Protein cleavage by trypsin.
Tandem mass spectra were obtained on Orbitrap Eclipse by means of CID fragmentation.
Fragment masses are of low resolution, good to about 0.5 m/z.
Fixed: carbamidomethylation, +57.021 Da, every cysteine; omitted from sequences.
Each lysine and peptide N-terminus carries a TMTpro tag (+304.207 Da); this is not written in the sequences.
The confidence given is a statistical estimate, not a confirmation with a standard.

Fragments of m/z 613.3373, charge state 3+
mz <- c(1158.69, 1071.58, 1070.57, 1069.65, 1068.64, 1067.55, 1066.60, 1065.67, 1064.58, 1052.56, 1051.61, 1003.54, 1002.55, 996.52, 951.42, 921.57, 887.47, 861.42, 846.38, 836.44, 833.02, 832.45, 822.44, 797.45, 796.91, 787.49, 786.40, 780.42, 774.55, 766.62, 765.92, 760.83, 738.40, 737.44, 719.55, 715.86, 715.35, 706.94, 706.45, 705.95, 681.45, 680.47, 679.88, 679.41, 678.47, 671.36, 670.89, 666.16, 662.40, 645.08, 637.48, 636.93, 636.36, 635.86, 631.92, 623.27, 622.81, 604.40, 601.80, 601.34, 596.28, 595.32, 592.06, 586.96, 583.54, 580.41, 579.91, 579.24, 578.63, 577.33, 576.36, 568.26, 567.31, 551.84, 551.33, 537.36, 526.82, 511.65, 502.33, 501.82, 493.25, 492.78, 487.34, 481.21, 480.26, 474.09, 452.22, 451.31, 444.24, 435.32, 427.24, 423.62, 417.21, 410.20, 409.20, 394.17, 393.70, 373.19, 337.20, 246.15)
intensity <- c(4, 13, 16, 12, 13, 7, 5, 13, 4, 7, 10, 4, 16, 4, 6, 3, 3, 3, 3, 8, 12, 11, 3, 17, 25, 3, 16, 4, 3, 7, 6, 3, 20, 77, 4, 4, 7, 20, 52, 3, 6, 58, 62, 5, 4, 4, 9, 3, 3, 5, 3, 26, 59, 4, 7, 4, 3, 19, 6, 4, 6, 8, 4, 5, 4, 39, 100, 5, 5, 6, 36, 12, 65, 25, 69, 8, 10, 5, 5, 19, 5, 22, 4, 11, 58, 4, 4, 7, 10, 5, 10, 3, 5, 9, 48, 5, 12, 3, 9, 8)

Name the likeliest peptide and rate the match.
GDVPITDVGLSAYAR - near certain, 99%

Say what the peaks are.
246.15 y2; 409.20 y3; 480.26 y4; 567.31 y5; 680.47 y6; 737.44 y7; 836.44 y8; 951.42 y9; 526.82 y10++; 631.92 y12++; 576.36 b3; 337.20 b4++; 786.40 b5; 393.70 b5++; 887.47 b6; 444.24 b6++; 1002.55 b7; 501.82 b7++; 551.33 b8++; 1158.69 b9; 579.91 b9++; 636.36 b10++; 679.88 b11++; 796.91 b13++; 832.45 b14++; 662.40 y6-H2O; 492.78 b7-H2O++; 670.89 b11-H2O++; 706.45 b12-H2O++; 410.20 y3 isotope; 481.21 y4 isotope; 568.26 y5 isotope; 577.33 b3 isotope; 738.40 y7 isotope; 787.49 b5 isotope; 1003.54 b7 isotope